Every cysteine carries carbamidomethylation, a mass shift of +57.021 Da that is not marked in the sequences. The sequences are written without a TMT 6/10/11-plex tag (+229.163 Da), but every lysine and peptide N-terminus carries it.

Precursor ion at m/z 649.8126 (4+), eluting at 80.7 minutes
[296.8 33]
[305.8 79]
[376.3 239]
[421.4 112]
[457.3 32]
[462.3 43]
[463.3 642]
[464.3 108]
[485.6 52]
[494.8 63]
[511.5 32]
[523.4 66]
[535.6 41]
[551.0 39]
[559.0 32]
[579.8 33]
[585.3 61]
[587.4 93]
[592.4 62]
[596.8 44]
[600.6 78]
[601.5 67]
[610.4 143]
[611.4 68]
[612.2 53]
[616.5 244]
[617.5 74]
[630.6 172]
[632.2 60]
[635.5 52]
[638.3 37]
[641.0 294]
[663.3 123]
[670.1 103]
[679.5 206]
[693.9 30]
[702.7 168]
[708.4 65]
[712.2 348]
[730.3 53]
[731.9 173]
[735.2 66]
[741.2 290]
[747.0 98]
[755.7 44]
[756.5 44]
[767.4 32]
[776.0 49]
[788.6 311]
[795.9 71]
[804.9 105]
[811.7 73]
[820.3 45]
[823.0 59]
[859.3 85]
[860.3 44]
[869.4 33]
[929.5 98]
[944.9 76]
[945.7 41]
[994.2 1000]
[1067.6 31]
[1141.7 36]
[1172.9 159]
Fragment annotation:
  376.3 y(1) +K
  463.3 y(2) +S
  610.4 y(3) +F
  702.7 y(9)++
  804.9 y(11)++ +GF
  869.4 y(12)++ +E
  457.3 b(2) +LN
  730.3 b(5) +GDT
  859.3 b(6) +E
  731.9 b(11)++
  788.6 b(12)++ +L
  929.5 b(14)++ +S[Phospho]D
  994.2 b(15)++ +E
  1067.6 b(16)++ +F
  592.4 y(3)-H2O
  462.3 y(6)-H3PO4++
  823.0 b(13)-H3PO4++
  944.9 b(15)-H3PO4++
  464.3 y(2) iso1
  860.3 b(6) iso1
Putative IDs:
1. LNGDTEEGFNRLS[Phospho]DEFSK (0.99)
Monoisotopic mass: 2595.2260 Da
Precursor error: -1.8 ppm
Bond coverage: 11 of 17
Source protein: ATP-dependent RNA helicase DDX50 (DDX50, Q9BQ39)
Location: 70-87
Species: Homo sapiens

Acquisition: This sample is of Homo sapiens origin. The study examines how short (3 h) amino acid withdrawal remodels the phosphoproteome of cytosolic and nuclear fractions of HEK293T cells. Fractionated samples from fed and starved cells were combined by TMT labelling, enriched for phosphopeptides and split into high-pH fractions. Recorded for this sample: strain: HEK293T; material: cells; extract: phosphopeptide enrichment (Fe-NTA); fraction: 5. The proteins were cleaved with trypsin. Data were collected with CID fragmentation on Orbitrap Fusion Lumos. Fragments were measured at unit resolution, so match them within 0.5 m/z.